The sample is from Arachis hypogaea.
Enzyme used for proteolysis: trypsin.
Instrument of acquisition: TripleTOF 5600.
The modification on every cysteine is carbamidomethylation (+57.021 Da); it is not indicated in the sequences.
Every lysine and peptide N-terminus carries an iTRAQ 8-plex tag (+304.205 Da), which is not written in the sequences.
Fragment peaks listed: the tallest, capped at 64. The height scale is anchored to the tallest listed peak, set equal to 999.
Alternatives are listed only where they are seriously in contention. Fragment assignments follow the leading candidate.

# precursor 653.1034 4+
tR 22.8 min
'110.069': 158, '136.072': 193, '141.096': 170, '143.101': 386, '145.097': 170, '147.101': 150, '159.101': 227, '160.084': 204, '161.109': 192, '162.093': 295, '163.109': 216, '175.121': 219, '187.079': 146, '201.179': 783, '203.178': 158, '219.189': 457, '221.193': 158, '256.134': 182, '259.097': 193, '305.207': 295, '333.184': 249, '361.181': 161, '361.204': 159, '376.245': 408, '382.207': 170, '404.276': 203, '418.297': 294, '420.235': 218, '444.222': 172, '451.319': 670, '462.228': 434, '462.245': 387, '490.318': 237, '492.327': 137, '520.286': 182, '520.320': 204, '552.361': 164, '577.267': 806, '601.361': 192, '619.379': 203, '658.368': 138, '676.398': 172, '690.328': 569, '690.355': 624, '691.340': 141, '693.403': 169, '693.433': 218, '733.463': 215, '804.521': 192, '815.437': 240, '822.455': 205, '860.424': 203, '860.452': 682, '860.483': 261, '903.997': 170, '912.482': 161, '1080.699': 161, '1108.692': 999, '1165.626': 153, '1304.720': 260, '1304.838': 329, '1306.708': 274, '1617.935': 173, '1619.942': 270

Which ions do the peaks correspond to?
[(175.121, "y1 +R"), (333.184, "y3 +TG"), (462.228, "y4 +E"), (577.267, "y5 +D"), (690.355, "y6 +L"), (860.452, "y8 +GI"), (376.245, "b1 +A"), (619.379, "b4 +GSV"), (676.398, "b5 +G"), (1108.692, "b6 +K"), (1304.838, "b8 +PV"), (903.997, "b13^2"), (444.222, "y4-H2O"), (601.361, "b4-H2O"), (1080.699, "a6")]

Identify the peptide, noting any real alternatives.
1. AGSVGKPVGQEMGILDETGR (0.99)

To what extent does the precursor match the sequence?
theoretical_mz=653.1099; error=-9.9 ppm.

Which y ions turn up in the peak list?
y1, y3, y4, y5, y6 and y8.

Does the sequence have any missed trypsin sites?
Missed cleavages: none.